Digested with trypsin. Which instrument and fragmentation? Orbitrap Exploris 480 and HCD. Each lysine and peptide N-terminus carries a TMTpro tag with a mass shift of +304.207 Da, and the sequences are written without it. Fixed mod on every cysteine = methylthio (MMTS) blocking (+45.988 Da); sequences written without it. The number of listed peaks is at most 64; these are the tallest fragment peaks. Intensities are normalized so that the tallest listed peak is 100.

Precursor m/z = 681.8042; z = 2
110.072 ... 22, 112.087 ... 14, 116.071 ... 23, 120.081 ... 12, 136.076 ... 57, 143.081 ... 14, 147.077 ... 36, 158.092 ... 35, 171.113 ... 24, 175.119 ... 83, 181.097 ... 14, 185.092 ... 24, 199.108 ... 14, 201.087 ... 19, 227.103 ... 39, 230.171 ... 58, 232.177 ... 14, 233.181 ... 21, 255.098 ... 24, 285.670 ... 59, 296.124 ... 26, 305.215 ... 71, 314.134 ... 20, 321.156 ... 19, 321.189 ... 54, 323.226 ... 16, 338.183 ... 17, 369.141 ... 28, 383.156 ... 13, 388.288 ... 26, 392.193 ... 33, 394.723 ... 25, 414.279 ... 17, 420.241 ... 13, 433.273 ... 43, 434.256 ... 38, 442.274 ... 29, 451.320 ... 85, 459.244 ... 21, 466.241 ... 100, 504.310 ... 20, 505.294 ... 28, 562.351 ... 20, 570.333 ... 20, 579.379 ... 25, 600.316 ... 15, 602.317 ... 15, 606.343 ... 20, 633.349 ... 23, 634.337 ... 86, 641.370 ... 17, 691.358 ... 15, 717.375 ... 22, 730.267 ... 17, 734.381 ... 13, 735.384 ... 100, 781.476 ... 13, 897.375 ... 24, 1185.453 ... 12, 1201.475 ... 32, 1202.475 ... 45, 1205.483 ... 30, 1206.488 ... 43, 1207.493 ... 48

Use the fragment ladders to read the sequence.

The precursor has m/z 681.8042 and charge 2+, which gives a neutral mass of 1361.594 Da.

With water plus a proton (19.018) as the starting point, the y ladder from the C-terminus reads:
y1 175.119: +156.101 = R
y2 338.183: +163.064 = Y
y3 466.241: +128.058 = Q
y5 730.267: +264.026 = possibly C(+45.99) + D
Last y -> MH+ (whole peptide): 632.33 = residues not identified by this step

b series, N-terminal end first, starting from the mass of a proton (1.007):
b1 433.273: +432.266 = Q with the terminal +304.21
b2 504.310: +71.037 = A
b3 633.349: +129.039 = E
b5 897.375: +264.026 = possibly C(+45.99) + D
Remaining mass between the last b ion and MH+ - H2O: 447.22 = residues not identified by this step

Partial sequence: QAE(264.026 Da)QYR.

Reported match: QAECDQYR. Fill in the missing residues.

264.026: C(mmts)D, 264.024 by calculation
The peptide's calculated mass is 1361.603 Da.

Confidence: very strong
What each peak is: 112.087 imm(R-NH3), 136.076 imm(Y), 158.092 y(1)-NH3, 175.119 y(1), 305.215 whole tag, 321.156 y(2)-NH3, 338.183 y(2), 433.273 b(1), 466.241 y(3), 504.310 b(2), 633.349 b(3), 730.267 y(5), 897.375 b(5)